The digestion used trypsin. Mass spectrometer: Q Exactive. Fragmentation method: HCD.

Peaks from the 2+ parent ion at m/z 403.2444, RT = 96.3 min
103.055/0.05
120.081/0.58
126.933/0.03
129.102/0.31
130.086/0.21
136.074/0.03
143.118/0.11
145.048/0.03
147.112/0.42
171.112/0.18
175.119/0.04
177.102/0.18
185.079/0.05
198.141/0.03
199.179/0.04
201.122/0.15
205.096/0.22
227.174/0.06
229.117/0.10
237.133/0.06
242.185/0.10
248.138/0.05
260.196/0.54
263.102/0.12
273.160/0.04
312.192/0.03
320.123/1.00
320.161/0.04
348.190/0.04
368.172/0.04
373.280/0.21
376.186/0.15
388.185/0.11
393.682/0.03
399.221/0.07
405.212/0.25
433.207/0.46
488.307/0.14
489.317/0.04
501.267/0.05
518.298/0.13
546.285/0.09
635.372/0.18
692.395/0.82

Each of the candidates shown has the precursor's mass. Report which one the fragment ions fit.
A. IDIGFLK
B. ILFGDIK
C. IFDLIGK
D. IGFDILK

IGFDILK, choice D. Count the b and y ions that match: 6 for A, 5 for B, 3 for C and 9 for D.

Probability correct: 0.99
Peak identities:
y1	147.112
y2	260.196
y3	373.280
y4	488.307
y5	635.372
y6	692.395
b2	171.112
b4	433.207
b5	546.285
y1-H2O	129.102
y1-NH3	130.086
y2-H2O	242.185
a2	143.118
a4	405.212
a5	518.298
GF-CO internal	177.102
IL-CO internal	199.179
DI-CO internal	201.122
GF internal	205.096
IL internal	227.174
DI internal	229.117
FD internal	263.102
GFD internal	320.123
FDI internal	376.186
immonium F	120.081